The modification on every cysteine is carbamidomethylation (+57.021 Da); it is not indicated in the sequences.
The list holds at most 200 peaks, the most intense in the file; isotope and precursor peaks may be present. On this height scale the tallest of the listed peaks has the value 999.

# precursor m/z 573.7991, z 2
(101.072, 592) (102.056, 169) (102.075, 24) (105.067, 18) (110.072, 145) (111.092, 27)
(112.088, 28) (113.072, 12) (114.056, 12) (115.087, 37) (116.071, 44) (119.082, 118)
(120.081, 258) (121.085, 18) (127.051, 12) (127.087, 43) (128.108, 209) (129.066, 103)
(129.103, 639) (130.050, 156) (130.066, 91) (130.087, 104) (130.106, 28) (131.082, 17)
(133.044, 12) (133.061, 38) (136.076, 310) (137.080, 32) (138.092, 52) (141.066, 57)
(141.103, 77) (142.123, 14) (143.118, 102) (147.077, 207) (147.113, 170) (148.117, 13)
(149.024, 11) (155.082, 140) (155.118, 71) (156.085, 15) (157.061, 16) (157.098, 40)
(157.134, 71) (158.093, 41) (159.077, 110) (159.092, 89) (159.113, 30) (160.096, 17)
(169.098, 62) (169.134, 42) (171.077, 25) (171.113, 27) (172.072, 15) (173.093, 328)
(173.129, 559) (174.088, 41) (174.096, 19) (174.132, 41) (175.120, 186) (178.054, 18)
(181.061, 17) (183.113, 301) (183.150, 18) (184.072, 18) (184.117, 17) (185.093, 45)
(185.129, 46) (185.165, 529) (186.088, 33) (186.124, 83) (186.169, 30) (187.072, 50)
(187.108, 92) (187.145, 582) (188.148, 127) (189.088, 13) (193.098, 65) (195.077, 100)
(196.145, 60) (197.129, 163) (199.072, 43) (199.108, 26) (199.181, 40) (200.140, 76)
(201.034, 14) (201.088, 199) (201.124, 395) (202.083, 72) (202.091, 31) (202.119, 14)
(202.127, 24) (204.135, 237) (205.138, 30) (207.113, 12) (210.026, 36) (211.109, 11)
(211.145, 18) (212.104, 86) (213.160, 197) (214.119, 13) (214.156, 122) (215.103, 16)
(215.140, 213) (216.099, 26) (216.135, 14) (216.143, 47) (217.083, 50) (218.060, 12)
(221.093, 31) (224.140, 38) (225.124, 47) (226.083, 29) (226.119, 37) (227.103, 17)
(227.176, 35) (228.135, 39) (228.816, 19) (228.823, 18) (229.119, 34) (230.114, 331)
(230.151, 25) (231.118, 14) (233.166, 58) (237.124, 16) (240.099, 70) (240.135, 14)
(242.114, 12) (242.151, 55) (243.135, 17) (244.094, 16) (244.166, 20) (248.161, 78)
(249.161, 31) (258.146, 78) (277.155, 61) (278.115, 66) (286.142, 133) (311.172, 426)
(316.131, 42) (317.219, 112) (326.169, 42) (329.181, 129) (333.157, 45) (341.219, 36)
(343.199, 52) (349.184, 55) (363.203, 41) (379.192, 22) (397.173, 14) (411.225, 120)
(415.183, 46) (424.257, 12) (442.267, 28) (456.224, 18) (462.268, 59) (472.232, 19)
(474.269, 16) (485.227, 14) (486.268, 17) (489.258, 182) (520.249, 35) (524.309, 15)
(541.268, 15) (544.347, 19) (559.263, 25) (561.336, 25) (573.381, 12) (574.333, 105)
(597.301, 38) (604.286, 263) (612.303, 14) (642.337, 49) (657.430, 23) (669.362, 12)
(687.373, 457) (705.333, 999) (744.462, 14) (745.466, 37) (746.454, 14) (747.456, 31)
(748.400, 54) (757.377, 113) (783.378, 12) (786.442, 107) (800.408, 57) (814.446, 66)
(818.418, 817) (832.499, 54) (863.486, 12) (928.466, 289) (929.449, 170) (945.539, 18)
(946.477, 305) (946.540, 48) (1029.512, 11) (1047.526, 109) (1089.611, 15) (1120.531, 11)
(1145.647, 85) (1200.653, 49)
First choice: VTQLTDRWQ, 99%
Modifications: none
Formula: C50H79N15O16
Cleavages seen: 8 of 8
From protein: Desmoplakin (Dsp, E9Q557)
Location: 872-880
Taxon: Mus musculus
Order not shown by the fragments: none
Peak assignments: 101.072 immonium Q, 102.075 immonium Q M+1, 112.088 immonium R-NH3, 129.066 y1-H2O, 130.050 y1-NH3, 147.077 y1, 159.092 immonium W, 160.096 immonium W M+1, 173.129 a2, 174.132 a2 M+1, 183.113 b2-H2O, 184.117 b2-H2O M+1, 201.124 b2, 311.172 b3-H2O, 316.131 y2-NH3, 329.181 b3, 333.157 y2, 343.199 int TQL, 424.257 b4-H2O, 442.267 b4, 472.232 y3-NH3, 486.268 int LTDR, 489.258 y3, 559.263 int TDRW, 604.286 y4, 705.333 y5, 800.408 y6-H2O, 814.446 b7, 818.418 y6, 928.466 y7-H2O, 929.449 y7-NH3, 946.477 y7, 1029.512 y8-H2O, 1047.526 y8

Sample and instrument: The material is from Mus musculus. The sample was digested using trypsin. Run on Q Exactive HF. The software merged each recognised isotope cluster into one peak at charge 1.